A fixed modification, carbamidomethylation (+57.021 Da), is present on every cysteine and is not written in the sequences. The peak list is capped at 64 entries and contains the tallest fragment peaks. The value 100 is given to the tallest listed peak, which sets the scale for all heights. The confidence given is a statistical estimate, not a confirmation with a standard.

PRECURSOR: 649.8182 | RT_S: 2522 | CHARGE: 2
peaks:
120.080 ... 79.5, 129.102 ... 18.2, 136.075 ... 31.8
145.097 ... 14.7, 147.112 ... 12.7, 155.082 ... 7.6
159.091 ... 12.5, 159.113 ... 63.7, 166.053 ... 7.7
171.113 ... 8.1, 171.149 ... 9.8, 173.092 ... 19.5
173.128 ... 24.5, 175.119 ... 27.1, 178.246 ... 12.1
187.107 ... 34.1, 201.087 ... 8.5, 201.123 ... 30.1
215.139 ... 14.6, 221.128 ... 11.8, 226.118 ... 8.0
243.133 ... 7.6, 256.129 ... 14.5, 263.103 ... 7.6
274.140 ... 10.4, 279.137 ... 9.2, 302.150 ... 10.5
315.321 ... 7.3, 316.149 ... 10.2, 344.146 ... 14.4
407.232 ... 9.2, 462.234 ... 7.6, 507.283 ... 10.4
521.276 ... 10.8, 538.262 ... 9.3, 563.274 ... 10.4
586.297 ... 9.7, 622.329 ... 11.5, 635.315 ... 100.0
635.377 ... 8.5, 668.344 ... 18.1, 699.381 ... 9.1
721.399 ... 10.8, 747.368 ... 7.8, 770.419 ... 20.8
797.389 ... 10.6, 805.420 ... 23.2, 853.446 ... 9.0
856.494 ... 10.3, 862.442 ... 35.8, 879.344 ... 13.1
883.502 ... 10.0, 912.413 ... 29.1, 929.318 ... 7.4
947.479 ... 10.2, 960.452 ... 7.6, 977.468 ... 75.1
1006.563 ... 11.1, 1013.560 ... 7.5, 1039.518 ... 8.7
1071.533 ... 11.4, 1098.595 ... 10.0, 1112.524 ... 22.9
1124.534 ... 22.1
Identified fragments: 120.080 is immonium F, 159.113 is a2, 166.053 is y1, 187.107 is b2, 215.139 is y2-CH4SO, 256.129 is b3-H2O, 274.140 is b3, 279.137 is y2, 316.149 is internal SLD, 407.232 is y3, 521.276 is y4, 668.344 is y5, 797.389 is y6, 912.413 is y7, 1112.524 is y9
What it could be: {"SVSLDEFNKLM(ox)": "firm, 99%"}
Theoretical neutral mass: 1297.6224 Da | Intensity explained: 30% | Cleavages seen: 9 of 10 | Measured neutral mass: 1297.622 Da | Termini: one end was not made by the enzyme | Stretches of unproven order: S1-V2

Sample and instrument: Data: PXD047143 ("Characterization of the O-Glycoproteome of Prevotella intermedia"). Sample from Prevotella intermedia ATCC 25611 = DSM 20706. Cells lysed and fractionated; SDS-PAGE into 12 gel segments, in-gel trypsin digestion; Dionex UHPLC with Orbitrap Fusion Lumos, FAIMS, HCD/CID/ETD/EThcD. Conditions of this sample: strain: ATCC 25611. The peptides result from digestion with trypsin. Acquisition instrument: Orbitrap Fusion Lumos.